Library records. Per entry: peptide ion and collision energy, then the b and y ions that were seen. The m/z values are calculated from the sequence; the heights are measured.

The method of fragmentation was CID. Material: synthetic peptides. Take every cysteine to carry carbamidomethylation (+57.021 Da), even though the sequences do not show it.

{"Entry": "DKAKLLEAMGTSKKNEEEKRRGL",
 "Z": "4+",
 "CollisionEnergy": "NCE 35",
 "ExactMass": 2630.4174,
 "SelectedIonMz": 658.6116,
 "moz": [244.1292,315.1663,379.7352,435.2582,443.2613,444.2565,462.9319,491.9426,500.7784,501.3256,525.6251,529.2892,539.2994,544.6323,556.3453,565.7993,579.8130,582.3136,588.3124,611.9915,623.3290,629.4205,669.4294,687.3765,692.7004,693.8942,730.3951,737.4102,751.4240,758.4631,773.0934,787.9341,796.7725,798.4720,808.4454,816.4448,869.5091,872.9667,881.9651,887.5057,917.4836,937.4880,982.0049,1000.5496,1002.0093,1038.5470,1095.0890],
 "intensity": [0.03,0.14,0.06,0.03,0.03,0.12,0.05,0.03,0.02,0.02,0.03,0.02,0.05,0.12,0.03,0.08,0.02,0.03,0.09,0.29,0.03,0.02,0.03,0.05,0.23,0.09,0.32,0.15,0.03,0.03,0.48,0.12,1.00,0.08,0.03,0.50,0.05,0.11,0.18,0.03,0.15,0.03,0.15,0.02,0.05,0.09,0.05],
 "annotation": ["b(2)","b(3)","y(6)^2","b(8)^2","b(4)","y(7)^2","y(11)^3","y(12)^3","b(9)^2","y(4)","y(13)^3","b(10)^2","b(15)^3","y(14)^3","b(5)","y(9)^2","b(11)^2","b(16)^3","y(15)^3","y(16)^3","b(12)^2","y(5)","b(6)","b(13)^2","y(18)^3","y(11)^2","y(19)^3","y(12)^2","b(14)^2","y(6)","y(20)^3","y(13)^2","y(21)^3","b(7)","b(15)^2","y(14)^2","b(8)","b(16)^2","y(15)^2","y(7)","y(16)^2","b(17)^2","y(17)^2","b(9)","b(18)^2","y(18)^2","y(19)^2"]}

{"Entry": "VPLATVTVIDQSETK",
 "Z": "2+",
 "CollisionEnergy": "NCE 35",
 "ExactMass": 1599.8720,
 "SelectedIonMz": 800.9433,
 "moz": [248.1605,310.2125,377.2031,381.2496,464.2351,482.2973,581.3657,592.2937,646.3406,682.4134,707.3206,751.4091,781.4818,820.4047,894.5659,919.4731,1009.5928,1020.5208,1119.5892,1137.6514,1220.6368,1224.6835,1291.6740,1353.7261,1404.7581,1454.7737],
 "intensity": [0.02,0.03,0.02,0.08,0.23,0.13,0.15,0.16,0.09,0.09,0.35,0.31,0.11,0.58,0.08,0.32,0.11,1.00,0.38,0.04,0.44,0.01,0.24,0.03,0.13,0.01],
 "annotation": ["y(2)","b(3)","y(3)","b(4)","y(4)","b(5)","b(6)","y(5)","y(12)^2","b(7)","y(6)","y(14)^2","b(8)","y(7)","b(9)","y(8)","b(10)","y(9)","y(10)","b(11)","y(11)","b(12)","y(12)","b(13)","y(13)","b(14)"]}

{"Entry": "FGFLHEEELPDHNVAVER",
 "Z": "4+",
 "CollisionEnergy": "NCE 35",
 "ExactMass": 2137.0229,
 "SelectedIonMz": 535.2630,
 "moz": [205.0972,301.6579,346.1772,352.1656,403.2299,412.7223,430.7005,465.2496,470.2358,474.2671,484.5579,495.2218,512.9145,518.7621,522.5721,551.7639,558.6008,573.3355,575.3042,596.2955,602.3085,639.8255,645.3183,664.3254,687.3784,704.3468,726.3331,768.8681,783.3546,832.8888,837.3975,868.4073,939.4643,989.4363,1102.5204],
 "intensity": [0.04,0.01,0.03,0.02,0.03,0.05,0.02,0.01,0.02,0.08,0.04,0.02,0.01,0.32,0.10,0.05,0.10,0.04,0.05,0.16,0.02,0.11,0.60,1.00,0.04,0.03,0.01,0.02,0.03,0.02,0.02,0.02,0.02,0.03,0.02],
 "annotation": ["b(2)","b(5)^2","y(9)^3","b(3)","y(3)","y(7)^2","b(7)^2","b(4)","y(8)^2","y(4)","b(12)^3","b(8)^2","y(13)^3","y(9)^2","b(13)^3","b(9)^2","y(14)^3","y(5)","y(10)^2","y(15)^3","b(5)","y(11)^2","y(16)^3","y(17)^3","y(6)","y(12)^2","b(12)^2","y(13)^2","b(13)^2","b(14)^2","y(14)^2","b(15)^2","y(8)","b(8)","b(9)"]}

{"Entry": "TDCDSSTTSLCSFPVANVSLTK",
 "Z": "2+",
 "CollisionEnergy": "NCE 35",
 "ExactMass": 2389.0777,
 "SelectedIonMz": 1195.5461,
 "moz": [448.2766,492.1395,547.3450,579.1715,661.3879,666.2036,732.4250,767.2512,831.4935,868.2989,928.5462,949.9800,955.3309,1068.4150,1075.6146,1087.5088,1145.0223,1162.6466,1228.4457,1315.4777,1322.6772,1435.7614,1462.5461,1522.7933,1623.8411,1658.6672,1724.8888,1729.7043,1811.9208,1843.7473,1898.9528,1942.8157],
 "intensity": [0.08,0.01,0.03,0.02,0.10,0.02,0.17,0.03,0.02,0.04,1.00,0.01,0.02,0.07,0.20,0.05,0.02,0.24,0.04,0.03,0.41,0.15,0.13,0.20,0.11,0.04,0.04,0.03,0.03,0.01,0.01,0.04],
 "annotation": ["y(4)","b(4)","y(5)","b(5)","y(6)","b(6)","y(7)","b(7)","y(8)","b(8)","y(9)","y(18)^2","b(9)","b(10)","y(10)","y(20)^2","y(21)^2","y(11)","b(11)","b(12)","y(12)","y(13)","b(13)","y(14)","y(15)","b(15)","y(16)","b(16)","y(17)","b(17)","y(18)","b(18)"]}

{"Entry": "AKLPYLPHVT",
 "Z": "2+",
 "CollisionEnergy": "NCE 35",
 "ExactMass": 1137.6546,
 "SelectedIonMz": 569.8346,
 "moz": [200.1394,219.1339,283.6685,313.2234,356.1928,410.2762,413.7265,453.2456,460.7713,470.2686,510.3055,534.3160,686.4236,729.3930,826.4457,920.5353,939.5298,1019.6036],
 "intensity": [0.25,0.01,0.01,0.30,0.03,0.02,0.02,0.25,0.17,0.13,0.49,0.02,0.17,0.03,1.00,0.05,0.39,0.01],
 "annotation": ["b(2)","y(2)","y(5)^2","b(3)","y(3)","b(4)","y(7)^2","y(4)","b(8)^2","y(8)^2","b(9)^2","y(9)^2","b(6)","y(6)","y(7)","b(8)","y(8)","b(9)"]}

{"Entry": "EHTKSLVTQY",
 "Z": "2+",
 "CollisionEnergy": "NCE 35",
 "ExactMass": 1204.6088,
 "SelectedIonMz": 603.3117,
 "moz": [267.1088,292.1454,310.1397,411.1874,470.2609,496.2514,510.2558,512.7747,538.7904,696.3675,710.3719,795.4359,838.4669,896.4836,939.5146,1024.5422],
 "intensity": [0.27,0.40,0.33,1.00,0.07,0.20,0.27,0.93,0.20,0.13,0.07,0.60,0.20,0.33,0.47,0.07],
 "annotation": ["b(2)","b(5)^2","y(2)","y(3)","y(8)^2","b(4)","y(4)","b(9)^2","y(9)^2","b(6)","y(6)","b(7)","y(7)","b(8)","y(8)","b(9)"]}

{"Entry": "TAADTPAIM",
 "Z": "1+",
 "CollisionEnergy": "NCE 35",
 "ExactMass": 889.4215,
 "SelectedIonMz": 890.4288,
 "moz": [263.1424,431.2323,460.2038,532.2800,628.2937,647.3069,718.3440,741.3777],
 "intensity": [0.02,0.49,0.05,0.05,0.11,0.01,0.03,1.00],
 "annotation": ["y(2)","y(4)","b(5)","y(5)","b(7)","y(6)","y(7)","b(8)"]}

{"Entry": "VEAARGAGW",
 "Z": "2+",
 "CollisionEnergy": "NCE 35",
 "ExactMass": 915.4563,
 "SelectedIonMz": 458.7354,
 "moz": [205.0972,229.1183,262.1186,300.1554,333.1557,344.6799,356.6905,371.1925,390.1772,409.2012,527.2936,546.2783,584.3151,617.3154,655.3522,688.3525,712.3737,817.3951],
 "intensity": [0.12,0.41,0.16,0.07,0.01,0.07,0.01,0.02,0.04,0.04,0.07,0.05,0.04,0.13,0.18,1.00,0.25,0.07],
 "annotation": ["y(1)","b(2)","y(2)","b(3)","y(3)","y(7)^2","b(8)^2","b(4)","y(4)","y(8)^2","b(5)","y(5)","b(6)","y(6)","b(7)","y(7)","b(8)","y(8)"]}

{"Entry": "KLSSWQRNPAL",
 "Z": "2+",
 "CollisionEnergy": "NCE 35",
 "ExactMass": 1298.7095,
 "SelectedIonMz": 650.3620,
 "moz": [242.1863,300.1918,301.6685,329.2183,414.2347,500.7698,549.2961,570.3358,584.8147,586.3146,602.3297,698.3944,730.3882,884.4737,886.4894,971.5057,1000.5323,1058.5377,1171.6218],
 "intensity": [0.04,0.10,0.01,0.02,0.03,0.08,0.11,0.32,1.00,0.04,0.04,0.15,0.04,0.12,0.08,0.13,0.23,0.45,0.18],
 "annotation": ["b(2)","y(3)","b(5)^2","b(3)","y(4)","b(8)^2","b(9)^2","y(5)","b(10)^2","y(10)^2","b(5)","y(6)","b(6)","y(7)","b(7)","y(8)","b(8)","y(9)","y(10)"]}

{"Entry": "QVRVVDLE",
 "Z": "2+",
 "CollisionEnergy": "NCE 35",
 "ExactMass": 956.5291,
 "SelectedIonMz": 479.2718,
 "moz": [148.0604,261.1445,349.2032,376.1714,384.2354,405.7452,582.3722,697.3992,730.4094,810.4832],
 "intensity": [0.45,0.55,0.18,0.27,0.09,0.64,0.55,0.73,0.27,1.00],
 "annotation": ["y(1)","y(2)","b(6)^2","y(3)","b(3)","b(7)^2","b(5)","b(6)","y(6)","b(7)"]}

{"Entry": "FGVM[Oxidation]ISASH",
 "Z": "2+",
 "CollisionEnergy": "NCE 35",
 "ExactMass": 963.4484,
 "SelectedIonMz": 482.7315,
 "moz": [156.0768,205.0972,243.1088,304.1656,314.1459,331.1523,380.6866,401.1779,409.1973,451.2010,514.2620,564.2850,651.3171,661.2974,760.3658,817.3873],
 "intensity": [0.17,0.22,0.13,0.26,0.22,0.17,0.70,0.87,0.17,1.00,0.65,0.35,0.13,0.96,0.13,0.26],
 "annotation": ["y(1)","b(2)","y(2)","b(3)","y(3)","y(6)^2","y(7)^2","y(4)","y(8)^2","b(4)","y(5)","b(5)","b(6)","y(6)","y(7)","y(8)"]}

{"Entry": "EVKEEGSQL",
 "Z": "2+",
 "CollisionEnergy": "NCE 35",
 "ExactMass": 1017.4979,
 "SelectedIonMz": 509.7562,
 "moz": [229.1183,260.1605,347.1925,357.2133,380.1796,395.7007,404.2140,444.2089,486.2558,533.2566,615.2985,662.2991,672.3199,759.3519,790.3941,887.4105],
 "intensity": [0.17,0.46,0.21,0.08,0.08,0.38,0.67,1.00,0.17,0.21,0.17,0.25,0.08,0.17,0.88,0.21],
 "annotation": ["b(2)","y(2)","y(3)","b(3)","b(7)^2","y(7)^2","y(4)","b(8)^2","b(4)","y(5)","b(5)","y(6)","b(6)","b(7)","y(7)","b(8)"]}

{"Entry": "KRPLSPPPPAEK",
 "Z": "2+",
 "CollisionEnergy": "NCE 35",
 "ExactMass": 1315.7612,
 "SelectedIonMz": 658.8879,
 "moz": [276.1554,285.2033,340.2161,347.1925,388.7425,437.2689,444.2453,485.7953,495.3402,516.7899,521.3138,541.2980,582.3722,585.8351,594.8404,638.3508,679.4250,735.4036,776.4777,822.4356,873.5305,970.5833,1032.5724,1041.6204,1170.6630,1188.6736],
 "intensity": [0.08,0.25,0.05,0.03,0.12,0.17,0.20,0.08,0.12,0.03,0.20,0.44,0.36,0.75,1.00,0.34,0.08,0.71,0.34,0.12,0.19,0.03,0.95,0.32,0.29,0.07],
 "annotation": ["y(2)","b(2)","b(6)^2","y(3)","b(7)^2","b(8)^2","y(4)","b(9)^2","b(4)","y(10)^2","b(10)^2","y(5)","b(5)","b(11)^2","y(11)^2","y(6)","b(6)","y(7)","b(7)","y(8)","b(8)","b(9)","y(10)","b(10)","b(11)","y(11)"]}

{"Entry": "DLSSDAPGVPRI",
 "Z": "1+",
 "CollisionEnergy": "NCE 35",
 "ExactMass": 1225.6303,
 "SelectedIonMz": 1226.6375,
 "moz": [385.2558,541.3456,638.3984,709.4355,824.4625,842.3890,998.5266,1095.5430,1111.6106],
 "intensity": [0.01,0.01,0.08,1.00,0.02,0.02,0.06,0.04,0.45],
 "annotation": ["y(3)","y(5)","y(6)","y(7)","y(8)","b(9)","y(10)","b(11)","y(11)"]}